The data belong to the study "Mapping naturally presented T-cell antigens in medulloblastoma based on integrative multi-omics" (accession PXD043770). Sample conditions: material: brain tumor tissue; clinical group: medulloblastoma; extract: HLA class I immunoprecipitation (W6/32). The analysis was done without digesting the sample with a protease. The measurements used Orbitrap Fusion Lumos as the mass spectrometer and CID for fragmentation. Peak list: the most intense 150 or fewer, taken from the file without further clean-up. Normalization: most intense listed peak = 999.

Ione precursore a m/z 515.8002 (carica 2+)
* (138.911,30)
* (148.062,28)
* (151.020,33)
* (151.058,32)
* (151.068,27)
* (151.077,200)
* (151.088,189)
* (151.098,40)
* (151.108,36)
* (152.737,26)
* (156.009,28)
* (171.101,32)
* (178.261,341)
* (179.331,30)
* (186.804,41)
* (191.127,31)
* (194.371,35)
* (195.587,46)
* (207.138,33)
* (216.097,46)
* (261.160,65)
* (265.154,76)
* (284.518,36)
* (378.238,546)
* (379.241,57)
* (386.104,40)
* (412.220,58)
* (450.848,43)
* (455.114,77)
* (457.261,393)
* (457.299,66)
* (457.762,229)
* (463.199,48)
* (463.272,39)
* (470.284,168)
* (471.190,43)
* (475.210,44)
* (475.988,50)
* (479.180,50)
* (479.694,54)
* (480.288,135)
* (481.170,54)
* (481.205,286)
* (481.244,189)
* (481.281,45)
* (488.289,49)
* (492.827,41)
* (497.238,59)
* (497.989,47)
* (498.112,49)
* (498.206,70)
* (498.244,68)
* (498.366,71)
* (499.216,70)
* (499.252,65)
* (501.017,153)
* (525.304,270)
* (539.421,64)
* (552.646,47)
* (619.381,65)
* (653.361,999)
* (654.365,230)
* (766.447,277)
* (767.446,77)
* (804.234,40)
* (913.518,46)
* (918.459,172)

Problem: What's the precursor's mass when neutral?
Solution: That works out to 1029.586 Da: (m/z − 1.00728) × 2.

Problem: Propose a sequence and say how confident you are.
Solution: SQPVLQIFV
ID confidence: very strong, 99%

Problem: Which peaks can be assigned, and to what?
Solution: b(2) 216.097, y(2) 265.154, y(3) 378.238, y(3) 13C 379.241, b(4) 412.220, y(4)-H2O 488.289, b(5) 525.304, y(5) 619.381, b(6) 653.361, b(6) 13C 654.365, b(7) 766.447, b(7) 13C 767.446, b(8) 913.518

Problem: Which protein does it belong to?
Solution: Long-chain-fatty-acid--CoA ligase 5 (ACSL5, Q9ULC5), residues 565 to 573.

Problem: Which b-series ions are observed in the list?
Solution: b2, b4, b5, b6, b7 and b8.

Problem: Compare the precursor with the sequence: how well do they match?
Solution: m/z (calc) = 515.8002; error = 0.0 ppm.

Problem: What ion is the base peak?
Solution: m/z: 653.361 | Ion: b(6) | Description: the first 6 residues (SQPVLQ), charge 1+